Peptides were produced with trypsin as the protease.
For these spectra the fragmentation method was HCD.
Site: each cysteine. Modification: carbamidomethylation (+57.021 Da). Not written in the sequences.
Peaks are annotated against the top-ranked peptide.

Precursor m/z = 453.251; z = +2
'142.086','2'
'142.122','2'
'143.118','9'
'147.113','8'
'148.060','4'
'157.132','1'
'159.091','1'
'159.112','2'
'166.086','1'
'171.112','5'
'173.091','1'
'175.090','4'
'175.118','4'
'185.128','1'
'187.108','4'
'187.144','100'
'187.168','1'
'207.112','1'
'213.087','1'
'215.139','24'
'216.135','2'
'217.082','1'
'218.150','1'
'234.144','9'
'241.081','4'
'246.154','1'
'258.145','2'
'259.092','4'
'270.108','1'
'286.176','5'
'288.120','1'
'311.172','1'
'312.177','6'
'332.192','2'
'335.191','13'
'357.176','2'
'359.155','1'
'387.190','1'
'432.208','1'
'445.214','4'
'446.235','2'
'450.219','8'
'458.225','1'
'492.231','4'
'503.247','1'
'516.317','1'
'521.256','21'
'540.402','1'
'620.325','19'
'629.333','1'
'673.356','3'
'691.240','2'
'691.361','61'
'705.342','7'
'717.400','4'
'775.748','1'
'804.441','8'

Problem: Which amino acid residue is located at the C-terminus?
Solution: K (lysine).

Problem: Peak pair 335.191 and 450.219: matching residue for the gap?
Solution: The distance between the peaks is 115.028, which fits the residue mass of aspartate (D), 115.027.

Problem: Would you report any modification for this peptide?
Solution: No, nothing to report.

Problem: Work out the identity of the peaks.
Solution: 147.113 is y1 +K; 234.144 is y2 +S; 335.191 is y3 +T; 450.219 is y4 +D; 521.256 is y5 +A; 620.325 is y6 +V; 691.361 is y7 +A; 804.441 is y8 +L; 215.139 is b2 +TL; 286.176 is b3 +A; 216.135 is y2-H2O; 432.208 is y4-H2O; 503.247 is y5-H2O; 673.356 is y7-H2O; 187.144 is a2; 143.118 is internal AV-CO; 157.132 is internal LA-CO; 171.112 is internal AV; 185.128 is internal LA; 217.082 is internal DT; 270.108 is internal ADT-H2O; 288.120 is internal ADT; 357.176 is internal AVAD; 387.190 is internal VADT

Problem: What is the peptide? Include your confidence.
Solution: {"TLAVADTSK": "near certain, 99%"}

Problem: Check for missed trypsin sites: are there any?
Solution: No, none.

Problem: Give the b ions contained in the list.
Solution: b2 and b3.

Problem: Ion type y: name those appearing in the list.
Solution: y1, y2, y3, y4, y5, y6, y7 and y8.